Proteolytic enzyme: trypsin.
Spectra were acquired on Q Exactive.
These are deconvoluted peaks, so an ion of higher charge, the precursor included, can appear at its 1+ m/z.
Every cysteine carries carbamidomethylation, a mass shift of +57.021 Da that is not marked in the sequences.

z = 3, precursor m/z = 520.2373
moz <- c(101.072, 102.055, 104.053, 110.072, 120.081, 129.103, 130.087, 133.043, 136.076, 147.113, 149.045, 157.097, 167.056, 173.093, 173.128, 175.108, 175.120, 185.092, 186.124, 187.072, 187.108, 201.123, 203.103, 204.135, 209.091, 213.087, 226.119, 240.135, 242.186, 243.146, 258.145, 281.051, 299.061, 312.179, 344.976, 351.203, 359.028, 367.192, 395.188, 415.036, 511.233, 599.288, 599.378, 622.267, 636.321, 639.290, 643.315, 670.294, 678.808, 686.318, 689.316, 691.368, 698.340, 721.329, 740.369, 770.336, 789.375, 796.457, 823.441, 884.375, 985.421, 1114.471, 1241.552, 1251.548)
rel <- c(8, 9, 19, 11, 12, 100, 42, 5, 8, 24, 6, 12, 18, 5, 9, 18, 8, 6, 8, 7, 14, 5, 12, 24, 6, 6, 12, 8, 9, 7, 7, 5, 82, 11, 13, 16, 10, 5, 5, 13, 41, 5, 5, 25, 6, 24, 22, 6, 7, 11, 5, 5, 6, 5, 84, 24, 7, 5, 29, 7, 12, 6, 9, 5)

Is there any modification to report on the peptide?
No, none.

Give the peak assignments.
y1 +K 147.113
y2 +G 204.135
y3 +F 351.203
y4 +C 511.233
y5 +Q 639.290
y6 +M 770.336
y7 +N 884.375
y8 +T 985.421
y9 +E 1114.471
y11 2+ +NK 678.808
b2 +TT 203.103
b7 789.375
b7 2+ 395.188
y1-H2O 129.103
y1-NH3 130.087
y2-H2O 186.124
y2-NH3 187.108
y5-NH3 622.267
y11-NH3 2+ 670.294
b2-H2O 185.092
a2 175.108
imm Q 101.072
imm E 102.055
imm M 104.053
imm F 120.081
imm C(cam) 133.043

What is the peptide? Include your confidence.
TTNKETNMQCFGK 0.99

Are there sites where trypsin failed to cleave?
1 left uncut: after K4.

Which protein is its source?
Kinesin-like protein (Tb10.61.1750, Q388B7), residues 700 to 712.